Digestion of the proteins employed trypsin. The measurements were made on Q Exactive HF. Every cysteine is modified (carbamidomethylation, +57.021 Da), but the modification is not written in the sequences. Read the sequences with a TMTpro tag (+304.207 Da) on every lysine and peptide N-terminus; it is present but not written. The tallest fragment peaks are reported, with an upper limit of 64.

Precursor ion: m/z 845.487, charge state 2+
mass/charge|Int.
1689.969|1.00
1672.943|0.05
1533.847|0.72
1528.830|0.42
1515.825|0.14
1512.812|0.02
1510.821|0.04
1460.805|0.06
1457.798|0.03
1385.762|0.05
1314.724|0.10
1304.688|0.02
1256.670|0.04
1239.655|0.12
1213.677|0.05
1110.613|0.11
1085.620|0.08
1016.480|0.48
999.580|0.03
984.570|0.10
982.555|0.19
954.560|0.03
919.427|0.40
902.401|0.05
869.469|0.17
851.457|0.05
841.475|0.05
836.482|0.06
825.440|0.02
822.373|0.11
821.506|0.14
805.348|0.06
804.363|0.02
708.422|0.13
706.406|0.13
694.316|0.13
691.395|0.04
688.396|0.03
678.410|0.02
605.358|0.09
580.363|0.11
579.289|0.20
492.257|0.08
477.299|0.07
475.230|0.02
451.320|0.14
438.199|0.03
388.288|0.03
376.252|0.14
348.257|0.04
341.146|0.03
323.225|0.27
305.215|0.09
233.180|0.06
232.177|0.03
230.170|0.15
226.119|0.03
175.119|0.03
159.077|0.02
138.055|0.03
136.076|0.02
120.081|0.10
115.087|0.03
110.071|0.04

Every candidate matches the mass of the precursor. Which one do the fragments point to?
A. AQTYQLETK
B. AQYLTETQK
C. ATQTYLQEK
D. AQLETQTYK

The answer is C. Matches (b and y ions) = 6 for A, 4 for B, 16 for C and 4 for D.

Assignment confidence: confident
Labelled peaks: {"136.076": "immonium Y", "305.215": "cleaved tag", "348.257": "a1", "376.252": "b1", "451.320": "y1", "477.299": "b2", "580.363": "y2", "605.358": "b3", "678.410": "a4", "688.396": "b4-H2O", "691.395": "y3-NH3", "706.406": "b4", "708.422": "y3", "821.506": "y4", "836.482": "parent-H2O²⁺", "841.475": "a5", "851.457": "b5-H2O", "869.469": "b5", "954.560": "a6", "982.555": "b6", "984.570": "y5", "1085.620": "y6", "1110.613": "b7", "1213.677": "y7", "1239.655": "b8", "1314.724": "y8", "1689.969": "parent"}